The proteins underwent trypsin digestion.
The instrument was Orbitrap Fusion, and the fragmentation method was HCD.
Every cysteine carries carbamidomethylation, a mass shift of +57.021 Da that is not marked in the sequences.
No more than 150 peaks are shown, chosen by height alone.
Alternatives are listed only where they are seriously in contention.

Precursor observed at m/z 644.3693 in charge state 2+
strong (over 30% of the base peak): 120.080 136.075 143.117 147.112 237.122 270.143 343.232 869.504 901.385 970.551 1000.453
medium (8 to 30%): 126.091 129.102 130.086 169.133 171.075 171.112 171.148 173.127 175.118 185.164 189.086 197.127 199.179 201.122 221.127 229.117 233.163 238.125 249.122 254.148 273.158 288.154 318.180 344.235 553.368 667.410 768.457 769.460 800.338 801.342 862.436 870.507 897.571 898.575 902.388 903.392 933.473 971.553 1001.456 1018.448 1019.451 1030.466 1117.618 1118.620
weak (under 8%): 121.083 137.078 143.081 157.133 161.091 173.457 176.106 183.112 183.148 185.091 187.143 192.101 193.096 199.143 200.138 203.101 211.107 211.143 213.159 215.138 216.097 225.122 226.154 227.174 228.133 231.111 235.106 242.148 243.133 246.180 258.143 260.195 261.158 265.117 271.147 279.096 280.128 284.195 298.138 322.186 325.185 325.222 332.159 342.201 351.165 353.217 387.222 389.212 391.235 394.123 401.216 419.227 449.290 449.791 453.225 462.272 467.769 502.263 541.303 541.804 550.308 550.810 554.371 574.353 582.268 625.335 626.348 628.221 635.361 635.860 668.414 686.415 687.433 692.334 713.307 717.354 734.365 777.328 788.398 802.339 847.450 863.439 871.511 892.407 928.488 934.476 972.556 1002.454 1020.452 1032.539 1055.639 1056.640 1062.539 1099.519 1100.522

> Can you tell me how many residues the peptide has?
Peptide length = 12 residues.

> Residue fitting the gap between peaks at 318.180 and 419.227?
Gap of 101.047 observed, consistent with residue mass 101.048 for threonine (T).

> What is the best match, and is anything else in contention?
GLFTTTNPIPVK 99%

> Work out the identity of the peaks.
{"147.112": "y1", "246.180": "y2", "343.232": "y3", "553.368": "y5", "667.410": "y6", "768.457": "y7", "869.504": "y8", "970.551": "y9", "1117.618": "y10", "171.112": "b2", "318.180": "b3", "419.227": "b4", "129.102": "y1-H2O", "130.086": "y1-NH3", "325.222": "y3-H2O", "550.308": "y10-H2O++", "401.216": "b4-H2O", "502.263": "b5-H2O", "717.354": "b7-H2O", "143.117": "a2", "391.235": "a4", "635.361": "prec-H2O++", "325.185": "internal-NPI", "120.080": "F immonium", "121.083": "F immonium isotope", "344.235": "y3 isotope", "550.810": "y10-H2O++ isotope", "554.371": "y5 isotope", "635.860": "prec-H2O++ isotope", "668.414": "y6 isotope", "769.460": "y7 isotope", "870.507": "y8 isotope", "871.511": "y8 2nd isotope", "971.553": "y9 isotope", "972.556": "y9 2nd isotope", "1118.620": "y10 isotope"}

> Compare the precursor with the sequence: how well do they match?
The m/z calculates to 644.3690, so the error is +0.5 ppm.

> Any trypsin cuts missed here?
No missed cleavages.